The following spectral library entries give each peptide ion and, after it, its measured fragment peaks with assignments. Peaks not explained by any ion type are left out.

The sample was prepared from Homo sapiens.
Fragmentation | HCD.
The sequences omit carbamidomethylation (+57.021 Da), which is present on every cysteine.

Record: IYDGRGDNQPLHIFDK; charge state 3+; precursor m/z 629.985
<peaks>
    110.072	57 <H immonium>
    120.082	60 <F immonium>
    129.103	33 <y_1-H2O>
    130.087	25 <y_1-NH3>
    136.076	100 <Y immonium>
    147.113	30 <y_1>
    223.157	20 <LH-CO internal>
    230.079	5 <DN internal>
    244.130	10 <y_2-H2O>
    249.161	78 <a_2>
    251.151	29 <LH internal>
    262.141	22 <y_2>
    277.156	15 <b_2>
    348.205	24 <PLH internal>
    386.178	9 <DGRG internal>
    409.210	55 <y_3>
    461.287	16 <PLHI internal>
    510.231	6 <b_9++>
    513.245	23 <HIFD internal>
    522.294	40 <y_4>
    608.358	9 <PLHIF internal>
    659.354	38 <y_5>
    683.831	19 <b_12++>
    723.382	18 <PLHIFD internal>
    740.376	12 <b_13++>
    748.883	14 <y_13++>
    749.389	21 <y_13++ iso1>
    777.359	20 <b_7>
    797.890	14 <y_14-NH3++>
    806.398	26 <y_14++>
    806.901	31 <y_14++ iso1>
    851.484	19 <y_7-H2O>
    869.493	53 <y_7>
    879.414	11 <y_15-NH3++>
    887.938	19 <y_15++>
    888.437	26 <y_15++ iso1>
    891.402	24 <b_8>
    1019.461	35 <b_9>
    1088.523	6 <a_10>
    1116.512	13 <b_10>
    1229.596	11 <b_11>
</peaks>
Est. probability: 99%

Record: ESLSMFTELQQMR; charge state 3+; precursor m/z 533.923
<peaks>
    120.082	100 <F immonium>
    158.093	8 <y_1-NH3>
    173.129	22 <SL-CO internal>
    175.120	62 <y_1>
    183.114	9 <SL-H2O internal>
    191.085	6 <SM-CO internal>
    199.071	7 <b_2-H2O>
    201.124	9 <SL internal>
    219.081	6 <SM internal>
    221.129	5 <FT-CO internal>
    231.116	9 <FT-H2O internal>
    242.151	4 <LQ internal>
    249.124	6 <FT internal>
    289.132	5 <y_2-NH3>
    306.161	29 <y_2>
    370.209	5 <LQQ internal>
    399.188	25 <b_4-H2O>
    417.195	6 <b_4>
    434.220	42 <y_3>
    517.759	5 <y_8-H2O++>
    545.253	29 <y_4-NH3>
    562.277	98 <y_4>
    658.339	6 <y_5-NH3>
    675.363	66 <y_5>
    786.396	6 <y_6-H2O>
    804.405	39 <y_6>
    905.456	21 <y_7>
    1034.513	7 <y_8-H2O>
    1052.517	6 <y_8>
</peaks>
Est. probability: 99%

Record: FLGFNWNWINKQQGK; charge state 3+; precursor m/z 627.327
<peaks>
    101.071	4 <Q immonium>
    120.081	100 <F immonium>
    129.103	13 <y_1-H2O>
    130.086	4 <y_1-NH3>
    147.113	6 <y_1>
    159.092	15 <W immonium>
    177.102	5 <GF-CO internal>
    204.135	8 <y_2>
    205.097	2 <GF internal>
    228.134	2 <IN internal>
    233.165	62 <a_2>
    261.159	14 <b_2>
    273.134	4 <NW-CO internal>
    301.129	5 <NW internal>
    315.167	1 <y_3-NH3>
    318.182	4 <b_3>
    319.139	7 <GFN internal>
    332.192	5 <y_3>
    443.230	3 <y_4-NH3>
    460.251	2 <y_4>
    487.206	1 <WNW internal>
    588.346	2 <y_5>
    651.341	6 <y_10++>
    651.842	6 <y_10++ iso1>
    685.362	1 <y_6-NH3>
    702.395	10 <y_6>
    708.360	8 <y_11++>
    781.890	4 <y_12++>
    801.897	10 <y_13-NH3++>
    810.409	41 <y_13++>
    815.476	7 <y_7>
    858.926	2 <b_14-NH3++>
    866.954	8 <y_14++>
    1001.555	8 <y_8>
    1115.594	7 <y_9>
</peaks>
Est. probability: 99%